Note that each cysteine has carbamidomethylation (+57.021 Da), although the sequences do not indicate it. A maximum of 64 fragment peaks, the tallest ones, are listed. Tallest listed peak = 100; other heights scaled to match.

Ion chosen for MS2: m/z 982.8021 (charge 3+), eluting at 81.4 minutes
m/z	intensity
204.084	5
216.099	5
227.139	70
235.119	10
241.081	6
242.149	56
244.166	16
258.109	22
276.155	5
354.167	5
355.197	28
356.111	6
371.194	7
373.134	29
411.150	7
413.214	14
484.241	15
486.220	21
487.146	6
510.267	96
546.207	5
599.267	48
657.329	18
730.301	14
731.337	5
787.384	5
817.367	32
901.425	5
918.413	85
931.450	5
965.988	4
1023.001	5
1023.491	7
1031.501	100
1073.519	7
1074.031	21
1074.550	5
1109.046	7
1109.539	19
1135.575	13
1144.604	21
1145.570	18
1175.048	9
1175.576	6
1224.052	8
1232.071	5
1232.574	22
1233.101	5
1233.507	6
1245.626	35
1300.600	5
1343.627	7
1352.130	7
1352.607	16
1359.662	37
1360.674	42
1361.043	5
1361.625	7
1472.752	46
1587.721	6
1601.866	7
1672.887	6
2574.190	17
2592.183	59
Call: [Acetyl]-AIQEDMATDEEAKINTILTCFPHEK
Confidence in the match: 99%
Elemental formula: C126H200N32O45S2
Calculated monoisotopic mass: 2945.3787 Da
Precursor mass error: +2.0 ppm
Intensity explained: 76%
Source protein: Methyltransferase domain-containing protein (SMACR_09004, A0A8S8ZZT5)
Location: 2-26
Species: Sordaria macrospora
Neutral mass: 2945.384 Da
Fragment ions:
ion	m/z
y2	276.16
y3	413.21
y4	510.27
y5	657.33
y6	817.37
y7	918.41
y8	1031.50
y10	1245.63
y11	1359.66
y12	1472.75
y17^2+	1023.00
y18^2+	1073.52
y19^2+	1109.05
y21^2+	1232.07
y22	2592.18
b2	227.14
b3	355.20
b4	484.24
b5	599.27
b6	730.30
b14	1587.72
y22-H2O	2574.19
y23-NH3^2+	1352.13
int. NT	216.10
int. PH	235.12
int. IQ	242.15
int. QE	258.11
int. IQE	371.19
int. QED	373.13
int. IQED	486.22
y11 isotope	1360.67

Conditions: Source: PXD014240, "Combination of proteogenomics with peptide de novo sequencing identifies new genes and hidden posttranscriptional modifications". The analysed material came from Sordaria macrospora. Sample conditions: strain: R19027 (wild type); genotype: wild type; genome: PRJNA391581; material: mycelium; time: 7 days; medium: BMM liquid medium; method: trypsin digestion, pH 8. Proteins were cut into peptides with trypsin.